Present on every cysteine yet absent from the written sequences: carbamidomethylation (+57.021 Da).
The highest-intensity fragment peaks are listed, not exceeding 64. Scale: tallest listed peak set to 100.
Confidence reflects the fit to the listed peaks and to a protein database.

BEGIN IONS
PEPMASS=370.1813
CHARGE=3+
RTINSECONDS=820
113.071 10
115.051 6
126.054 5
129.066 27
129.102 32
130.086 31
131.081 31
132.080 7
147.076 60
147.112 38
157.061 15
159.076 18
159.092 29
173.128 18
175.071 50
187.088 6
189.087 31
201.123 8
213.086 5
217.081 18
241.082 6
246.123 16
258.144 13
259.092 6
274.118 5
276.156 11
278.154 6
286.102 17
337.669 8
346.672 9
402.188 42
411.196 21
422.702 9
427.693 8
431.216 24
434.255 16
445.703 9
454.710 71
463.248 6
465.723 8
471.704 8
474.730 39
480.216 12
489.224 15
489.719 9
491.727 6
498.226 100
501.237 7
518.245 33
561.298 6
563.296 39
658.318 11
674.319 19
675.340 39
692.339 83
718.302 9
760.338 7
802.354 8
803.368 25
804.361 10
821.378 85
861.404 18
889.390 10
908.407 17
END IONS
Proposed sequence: ISSEEERMK
Est. probability: 99%
PTMs: none
Chemical formula: C44H77N13O18S
Calculated mass: 1107.5230 Da
Precursor error: -0.9 ppm
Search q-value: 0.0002
From protein: MICOS complex subunit Mic19 (Chchd3, Q9CRB9)
Position in protein: 111-119
Measured neutral mass: 1107.522 Da
Fragment annotation:
| m/z | ion |
|---|---|
| 129.10 | y1-H2O |
| 130.09 | y1-NH3 |
| 147.08 | SS-CO internal |
| 147.11 | y1 |
| 157.06 | SS-H2O internal |
| 173.13 | a2 |
| 175.07 | SS internal |
| 189.09 | SE-CO internal |
| 201.12 | b2 |
| 217.08 | SE internal |
| 241.08 | EE-H2O internal |
| 259.09 | EE internal |
| 278.15 | y2 |
| 337.67 | y5-H2O 2+ |
| 346.67 | y5 2+ |
| 402.19 | y6-H2O 2+ |
| 411.20 | y6 2+ |
| 434.26 | y3 |
| 445.70 | y7-H2O 2+ |
| 454.71 | y7 2+ |
| 489.22 | y8-H2O 2+ |
| 489.72 | y8-NH3 2+ |
| 498.23 | y8 2+ |
| 563.30 | y4 |
| 692.34 | y5 |
| 803.37 | y6-H2O |
| 804.36 | y6-NH3 |
| 821.38 | y6 |
| 908.41 | y7 |

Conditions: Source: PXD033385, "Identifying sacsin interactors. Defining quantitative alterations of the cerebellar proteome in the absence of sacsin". Species listed for the study: Homo sapiens and Mus musculus. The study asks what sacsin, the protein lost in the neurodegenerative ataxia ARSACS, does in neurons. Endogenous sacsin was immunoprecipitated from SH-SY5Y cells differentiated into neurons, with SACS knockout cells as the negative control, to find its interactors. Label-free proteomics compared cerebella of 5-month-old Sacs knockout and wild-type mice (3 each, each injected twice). Sample conditions: strain: C57BL/6; material: cerebellum; genotype: wild type; extract: whole tissue lysate (8 M urea); method: Orbitrap Exploris 480. enzyme=trypsin. Ions fragmented via HCD.